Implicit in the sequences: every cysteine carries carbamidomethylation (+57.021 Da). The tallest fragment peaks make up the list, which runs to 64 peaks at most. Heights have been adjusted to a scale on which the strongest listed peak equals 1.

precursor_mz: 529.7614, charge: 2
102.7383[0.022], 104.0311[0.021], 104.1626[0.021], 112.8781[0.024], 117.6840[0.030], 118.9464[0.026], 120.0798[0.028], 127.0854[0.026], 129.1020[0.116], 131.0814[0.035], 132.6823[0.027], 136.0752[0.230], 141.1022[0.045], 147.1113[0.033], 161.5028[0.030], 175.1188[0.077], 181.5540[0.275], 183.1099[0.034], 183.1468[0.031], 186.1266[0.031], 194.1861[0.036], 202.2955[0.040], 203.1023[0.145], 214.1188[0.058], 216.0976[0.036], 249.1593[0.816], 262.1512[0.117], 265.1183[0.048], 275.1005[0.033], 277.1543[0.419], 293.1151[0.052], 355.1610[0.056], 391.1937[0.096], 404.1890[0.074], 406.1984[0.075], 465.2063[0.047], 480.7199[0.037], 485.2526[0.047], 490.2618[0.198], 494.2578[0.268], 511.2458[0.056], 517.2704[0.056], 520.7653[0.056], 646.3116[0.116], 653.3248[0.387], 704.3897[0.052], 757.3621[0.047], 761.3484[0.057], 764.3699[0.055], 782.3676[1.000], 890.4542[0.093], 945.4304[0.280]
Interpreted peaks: 136.08 = immonium Y, 175.12 = y1, 249.16 = a2, 262.15 = y2, 265.12 = int YE-CO, 275.10 = int YE-H2O, 277.15 = b2, 293.12 = int YE, 391.19 = y3, 406.20 = b3, 490.26 = y4, 653.32 = y5, 782.37 = y6, 945.43 = y7
Proposed peptide: IYEYVESR
Confidence: 99%
Also possible: none
Modified residues: none
Monoisotopic mass: 1057.5080 Da
Error: +0.2 ppm
Intensity explained: 63%
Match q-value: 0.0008
Residues whose order the peaks leave open: none

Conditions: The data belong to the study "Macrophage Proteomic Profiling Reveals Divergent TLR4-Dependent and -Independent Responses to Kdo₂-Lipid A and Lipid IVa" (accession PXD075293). Sample origin: Mus musculus. Experimental condition: strain: immortalized bone-marrow-derived macrophages (iBMDM); material: cells; genotype: AOAH knockout; treatment: Pam3CSK4 priming then transfected Kdo2-lipid A (double stimulation); time: 6 h priming then 24 h transfection. Proteolytic enzyme: trypsin. Fragmentation was carried out by HCD, with LTQ Orbitrap Elite as the instrument.